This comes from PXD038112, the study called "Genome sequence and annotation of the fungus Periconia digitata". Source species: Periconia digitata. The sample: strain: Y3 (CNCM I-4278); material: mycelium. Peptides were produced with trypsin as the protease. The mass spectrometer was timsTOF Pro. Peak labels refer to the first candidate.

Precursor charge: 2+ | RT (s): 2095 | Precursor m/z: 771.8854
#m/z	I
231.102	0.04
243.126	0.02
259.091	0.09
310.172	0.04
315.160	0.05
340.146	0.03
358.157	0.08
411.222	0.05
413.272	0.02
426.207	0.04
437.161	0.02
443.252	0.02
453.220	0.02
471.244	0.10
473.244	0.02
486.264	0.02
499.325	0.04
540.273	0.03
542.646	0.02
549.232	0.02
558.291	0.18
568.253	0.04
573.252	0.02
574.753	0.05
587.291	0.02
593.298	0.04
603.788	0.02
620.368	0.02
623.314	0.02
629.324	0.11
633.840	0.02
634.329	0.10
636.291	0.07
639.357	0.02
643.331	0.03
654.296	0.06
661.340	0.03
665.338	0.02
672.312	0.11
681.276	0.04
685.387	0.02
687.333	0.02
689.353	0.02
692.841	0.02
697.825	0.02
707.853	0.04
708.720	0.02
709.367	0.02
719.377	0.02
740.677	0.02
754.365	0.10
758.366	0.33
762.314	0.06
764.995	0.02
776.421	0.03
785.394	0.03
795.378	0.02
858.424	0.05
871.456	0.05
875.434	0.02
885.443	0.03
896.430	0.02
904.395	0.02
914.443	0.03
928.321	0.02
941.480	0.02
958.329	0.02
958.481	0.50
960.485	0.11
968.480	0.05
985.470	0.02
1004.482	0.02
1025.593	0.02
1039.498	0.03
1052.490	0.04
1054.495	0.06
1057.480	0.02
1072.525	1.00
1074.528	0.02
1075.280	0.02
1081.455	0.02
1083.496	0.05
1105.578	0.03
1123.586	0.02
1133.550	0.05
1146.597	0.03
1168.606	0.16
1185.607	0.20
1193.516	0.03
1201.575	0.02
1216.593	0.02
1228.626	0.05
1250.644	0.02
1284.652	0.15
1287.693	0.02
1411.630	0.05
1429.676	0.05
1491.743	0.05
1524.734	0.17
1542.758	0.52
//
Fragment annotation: 231.10 (a2), 259.09 (b2), 310.17 (y2), 340.15 (b3-H2O), 358.16 (b3), 411.22 (y3), 471.24 (b4), 540.27 (y4-H2O), 558.29 (y4), 568.25 (b5-NH3), 593.30 (y10++), 629.32 (y5), 633.84 (y11-H2O++), 634.33 (y11-NH3++), 654.30 (b6-H2O), 672.31 (b6), 758.37 (y6), 785.39 (b7), 871.46 (y7), 896.43 (b8-H2O), 914.44 (b8), 958.48 (y8), 985.47 (b9), 1054.50 (y9-H2O), 1072.53 (y9), 1185.61 (y10), 1284.65 (y11), 1542.76 (p)
Leading candidate: EEVLNSLEAFTYK
Estimated probability: 0.99
Other candidates: none
Error: -3.3 ppm
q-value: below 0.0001
Source protein: Uncharacterized protein (PDIGIT_LOCUS9452, A0A9W4UIK0)
Taxon: Periconia digitata
Measured neutral mass: 1541.756 Da
Order not shown by the fragments: Y12-K13